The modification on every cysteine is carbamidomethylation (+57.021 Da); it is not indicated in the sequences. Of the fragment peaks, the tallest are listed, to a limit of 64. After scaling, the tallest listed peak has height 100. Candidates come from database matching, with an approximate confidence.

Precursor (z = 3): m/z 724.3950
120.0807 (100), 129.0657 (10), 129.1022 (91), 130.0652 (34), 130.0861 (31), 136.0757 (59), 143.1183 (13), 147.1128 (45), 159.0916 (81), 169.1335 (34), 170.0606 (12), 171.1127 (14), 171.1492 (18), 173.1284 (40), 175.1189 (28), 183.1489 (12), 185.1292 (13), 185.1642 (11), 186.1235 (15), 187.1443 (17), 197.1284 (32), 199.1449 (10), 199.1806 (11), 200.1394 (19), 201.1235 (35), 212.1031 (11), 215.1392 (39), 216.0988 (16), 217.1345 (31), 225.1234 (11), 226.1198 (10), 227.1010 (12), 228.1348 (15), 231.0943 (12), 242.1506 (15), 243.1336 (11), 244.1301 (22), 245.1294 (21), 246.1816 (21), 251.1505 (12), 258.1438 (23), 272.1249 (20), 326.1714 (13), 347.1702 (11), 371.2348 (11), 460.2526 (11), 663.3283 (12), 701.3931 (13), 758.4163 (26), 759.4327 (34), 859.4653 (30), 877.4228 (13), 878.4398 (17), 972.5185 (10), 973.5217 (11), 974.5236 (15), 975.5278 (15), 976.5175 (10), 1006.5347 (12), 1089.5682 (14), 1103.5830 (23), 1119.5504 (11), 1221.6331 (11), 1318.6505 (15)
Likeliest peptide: TVGIIAIDPTSPFTGGAILGDR
Conf.: 0.99
Modified residues: none | Calculated monoisotopic mass: 2170.1634 Da | Matched intensity: 29% | Bond coverage: 11 of 21 | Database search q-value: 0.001 | Measured neutral mass: 2170.163 Da | Order not fixed by the main ion series: T1-V2, I5-S11, G16-I18, G20-D21
What each peak is:
* 175.1189 = y1 +R
* 347.1702 = y3 +GD
* 460.2526 = y4 +L
* 701.3931 = y7 +GAI
* 758.4163 = y8 +G
* 859.4653 = y9 +T
* 1006.5347 = y10 +F
* 1103.5830 = y11 +P
* 201.1235 = b2 +TV
* 258.1438 = b3 +G
* 371.2348 = b4 +I
* 173.1284 = a2
* 216.0988 = internal TGG
* 242.1506 = internal GAI
* 326.1714 = internal IDP
* 120.0807 = F immonium

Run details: Digestion was done with trypsin. Instrument and fragmentation method: Q Exactive HF, HCD.